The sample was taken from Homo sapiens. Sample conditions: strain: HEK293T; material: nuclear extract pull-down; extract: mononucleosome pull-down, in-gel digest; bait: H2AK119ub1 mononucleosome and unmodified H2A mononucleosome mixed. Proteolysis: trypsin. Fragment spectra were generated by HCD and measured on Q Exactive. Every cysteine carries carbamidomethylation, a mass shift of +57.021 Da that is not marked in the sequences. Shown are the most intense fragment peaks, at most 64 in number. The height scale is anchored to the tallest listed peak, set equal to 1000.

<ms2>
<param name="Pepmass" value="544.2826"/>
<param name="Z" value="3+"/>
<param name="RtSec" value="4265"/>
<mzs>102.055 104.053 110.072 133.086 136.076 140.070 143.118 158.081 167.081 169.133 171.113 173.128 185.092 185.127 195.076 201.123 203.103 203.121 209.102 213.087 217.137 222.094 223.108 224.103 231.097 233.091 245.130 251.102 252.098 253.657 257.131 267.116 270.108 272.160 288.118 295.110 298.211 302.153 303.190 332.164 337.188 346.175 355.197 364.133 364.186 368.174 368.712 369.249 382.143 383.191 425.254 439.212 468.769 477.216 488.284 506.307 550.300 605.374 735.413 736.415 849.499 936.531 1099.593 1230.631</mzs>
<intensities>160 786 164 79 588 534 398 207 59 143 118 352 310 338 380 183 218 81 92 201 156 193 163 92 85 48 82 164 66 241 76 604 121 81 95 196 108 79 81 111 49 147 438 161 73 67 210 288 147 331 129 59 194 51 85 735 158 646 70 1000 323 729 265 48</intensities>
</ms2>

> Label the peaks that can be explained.
y1 (185.127) | y2 (298.211) | y3 (369.249) | y4 (506.307) | y4++ (253.657) | y5 (605.374) | y5++ (303.190) | y6 (736.415) | y6++ (368.712) | y7 (849.499) | y7++ (425.254) | y8 (936.531) | y8++ (468.769) | y9 (1099.593) | y9++ (550.300) | y10 (1230.631) | b2 (231.097) | b3 (288.118) | b2-H2O (213.087) | b3-H2O (270.108) | b4-H2O (383.191) | a1 (102.055) | a2 (203.103) | internal GL-CO (143.118) | internal GL (171.113) | internal SI-CO (173.128) | internal SI (201.123) | internal HA (209.102) | internal LM-CO (217.137) | internal YS-CO (223.108) | internal YS-H2O (233.091) | internal LM (245.130) | internal YS (251.102) | internal MY-CO (267.116) | internal TGL (272.160) | internal MY (295.110) | internal GLM (302.153) | internal SIM (332.164) | internal YSI-H2O (346.175) | internal MYS-H2O (364.133) | internal YSI (364.186) | internal MVH (368.174) | internal MYS (382.143) | internal MVHA (439.212) | imm M (104.053) | imm H (110.072) | imm Y (136.076)

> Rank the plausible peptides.
ETGLMYSIMVHALR(+10.01)
Match probability: 0.99